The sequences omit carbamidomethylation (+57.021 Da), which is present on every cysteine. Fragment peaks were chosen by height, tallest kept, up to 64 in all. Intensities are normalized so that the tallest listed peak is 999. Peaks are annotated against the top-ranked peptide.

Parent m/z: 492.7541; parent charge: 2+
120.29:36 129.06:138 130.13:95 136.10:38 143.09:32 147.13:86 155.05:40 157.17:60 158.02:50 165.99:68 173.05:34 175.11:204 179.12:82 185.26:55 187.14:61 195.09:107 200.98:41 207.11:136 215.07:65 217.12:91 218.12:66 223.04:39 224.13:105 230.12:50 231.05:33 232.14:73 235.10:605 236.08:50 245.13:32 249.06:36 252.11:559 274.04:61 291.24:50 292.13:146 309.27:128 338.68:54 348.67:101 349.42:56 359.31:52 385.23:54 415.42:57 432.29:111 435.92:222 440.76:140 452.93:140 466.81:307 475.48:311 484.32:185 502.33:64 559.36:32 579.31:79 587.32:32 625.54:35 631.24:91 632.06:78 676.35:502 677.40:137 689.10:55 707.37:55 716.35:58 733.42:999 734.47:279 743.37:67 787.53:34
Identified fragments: 157.17 y1-H2O+, 175.11 y1+, 217.12 y4++, 224.13 a2+, 232.14 y2+, 235.10 b2-NH3+, 252.11 b2+, 292.13 b3-NH3+, 309.27 b3+, 338.68 y6++, 432.29 y4+, 435.92 y8++, 579.31 y5+, 676.35 y6+, 677.40 y6+ M+1, 716.35 y7-NH3+, 733.42 y7+, 734.47 y7+ M+1
Peptide call: NHGPFTVGR [0.99]
Modifications: none | Formula: C43H65N15O12 | Error: -0.1 ppm | Source protein: L-ribulose-5-phosphate 4-epimerase (MSMEG_1714, A0QT52) | Residues: 167-175 | Protein's organism: Mycolicibacterium smegmatis | Order not fixed by the main ion series: T6-V7

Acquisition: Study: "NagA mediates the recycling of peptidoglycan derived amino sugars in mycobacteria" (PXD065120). organism=Mycolicibacterium smegmatis. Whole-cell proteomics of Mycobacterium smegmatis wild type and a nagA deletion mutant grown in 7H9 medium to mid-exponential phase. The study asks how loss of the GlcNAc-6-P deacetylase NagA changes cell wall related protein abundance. Enzyme used for proteolysis: trypsin. The instrument used was Orbitrap Fusion. The fragment scans are low resolution (about ±0.5 m/z).